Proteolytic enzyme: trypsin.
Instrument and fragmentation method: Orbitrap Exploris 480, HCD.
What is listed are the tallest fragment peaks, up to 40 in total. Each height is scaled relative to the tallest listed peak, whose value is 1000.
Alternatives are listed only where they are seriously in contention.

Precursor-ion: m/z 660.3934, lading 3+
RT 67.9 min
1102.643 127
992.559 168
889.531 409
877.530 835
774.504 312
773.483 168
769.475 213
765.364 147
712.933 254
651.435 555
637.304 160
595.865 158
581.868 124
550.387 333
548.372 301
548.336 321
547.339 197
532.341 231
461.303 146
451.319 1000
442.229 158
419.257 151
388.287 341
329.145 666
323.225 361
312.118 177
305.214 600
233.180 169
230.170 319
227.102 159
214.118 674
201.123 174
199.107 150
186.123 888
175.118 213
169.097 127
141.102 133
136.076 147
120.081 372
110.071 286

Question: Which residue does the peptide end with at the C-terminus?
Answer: K (lysine).

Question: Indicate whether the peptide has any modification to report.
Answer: Yes. Reportable: a TMTpro tag on K6 and a TMTpro tag on K12.

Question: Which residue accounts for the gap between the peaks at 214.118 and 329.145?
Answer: The two peaks differ by 115.027; this matches aspartate (D), residue mass 115.027.

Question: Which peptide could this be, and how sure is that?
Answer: NVDILK(tmtpro)DPETVK(tmtpro)
Estimated confidence: confident

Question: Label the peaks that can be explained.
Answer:
  451.319 y1
  550.387 y2
  651.435 y3
  877.530 y5
  992.559 y6
  712.933 y7^2
  769.475 y8^2
  214.118 b2
  329.145 b3
  442.229 b4
  1102.643 b7
  312.118 b3-NH3
  186.123 a2
  199.107 int PE-CO
  201.123 int TV
  227.102 int PE
  548.336 int K(tmtpro)D
  774.504 int DILK(tmtpro)
  305.214 intact tag

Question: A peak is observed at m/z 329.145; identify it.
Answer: The m/z 329.145 peak is b3, meaning the first 3 residues (NVD), charge 1+.

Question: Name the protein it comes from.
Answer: Exportin-1 (XPO1, O14980), residues 675 to 686.